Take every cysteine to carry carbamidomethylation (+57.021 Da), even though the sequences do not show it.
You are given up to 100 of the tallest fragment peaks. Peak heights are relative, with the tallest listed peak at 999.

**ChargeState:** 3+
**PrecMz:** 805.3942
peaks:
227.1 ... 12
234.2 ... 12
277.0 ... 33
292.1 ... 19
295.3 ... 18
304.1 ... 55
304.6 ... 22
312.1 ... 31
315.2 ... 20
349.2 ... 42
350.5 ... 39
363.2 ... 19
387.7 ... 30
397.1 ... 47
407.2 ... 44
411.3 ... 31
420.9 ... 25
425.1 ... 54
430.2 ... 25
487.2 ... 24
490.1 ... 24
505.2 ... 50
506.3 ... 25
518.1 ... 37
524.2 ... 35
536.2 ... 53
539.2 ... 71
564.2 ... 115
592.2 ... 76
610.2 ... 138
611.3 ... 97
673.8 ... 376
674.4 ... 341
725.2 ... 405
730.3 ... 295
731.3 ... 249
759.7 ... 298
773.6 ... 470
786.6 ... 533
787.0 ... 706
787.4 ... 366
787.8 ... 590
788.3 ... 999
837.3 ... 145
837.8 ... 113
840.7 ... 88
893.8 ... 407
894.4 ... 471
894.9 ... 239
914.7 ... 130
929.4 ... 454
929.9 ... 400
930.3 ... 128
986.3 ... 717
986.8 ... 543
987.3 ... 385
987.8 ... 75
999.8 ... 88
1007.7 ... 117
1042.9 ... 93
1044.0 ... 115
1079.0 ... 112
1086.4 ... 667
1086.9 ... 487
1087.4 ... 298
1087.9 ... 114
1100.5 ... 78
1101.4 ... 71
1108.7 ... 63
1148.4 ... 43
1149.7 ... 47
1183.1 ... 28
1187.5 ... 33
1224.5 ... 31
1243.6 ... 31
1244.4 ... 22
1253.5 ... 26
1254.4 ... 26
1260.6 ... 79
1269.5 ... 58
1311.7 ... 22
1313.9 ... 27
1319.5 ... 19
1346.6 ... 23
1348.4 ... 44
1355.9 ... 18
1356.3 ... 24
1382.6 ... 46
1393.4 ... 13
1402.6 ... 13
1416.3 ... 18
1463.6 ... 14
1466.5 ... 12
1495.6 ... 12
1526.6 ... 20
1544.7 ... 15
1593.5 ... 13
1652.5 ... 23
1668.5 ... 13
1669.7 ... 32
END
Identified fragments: {"y2": 304.1, "y11": 1346.6, "y11²⁺": 673.8, "y12²⁺": 730.3, "y14²⁺": 837.3, "y15²⁺": 894.4, "y16²⁺": 929.4, "y17²⁺": 986.3, "y18²⁺": 1042.9, "y19²⁺": 1086.4, "y6-NH3": 788.3, "b3-H2O": 312.1, "b5-H2O": 539.2, "b6-H2O": 610.2}
Proposed sequence: EISLNANNVLPDELSKEEDER (confidence 0.90)
PTMs: none | Molecular formula: C100H164N28O41 | Calculated monoisotopic mass: 2413.1609 Da | Share of listed intensity explained: 31% | Cleavages seen: 9 of 20 | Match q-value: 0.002 | Protein: COPII coat assembly protein SEC16 (SEC16, P48415) | Position in protein: 240-260 | Stretches of unproven order: E1-I2, N8-V9, P11-D19, E20-R21

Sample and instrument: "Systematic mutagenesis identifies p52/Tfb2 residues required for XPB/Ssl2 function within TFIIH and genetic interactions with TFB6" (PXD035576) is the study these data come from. Material from Saccharomyces cerevisiae was analysed. Conditions of this sample: material: Rad3-protein A immunoprecipitate (TFIIH) from whole-cell extract; medium: CSM minus leucine; extract: IgG pull-down, TEV elution, trypsin digest. The digestion used trypsin. Analysis was carried out on Orbitrap Eclipse. Fragment tolerance: 0.5 m/z.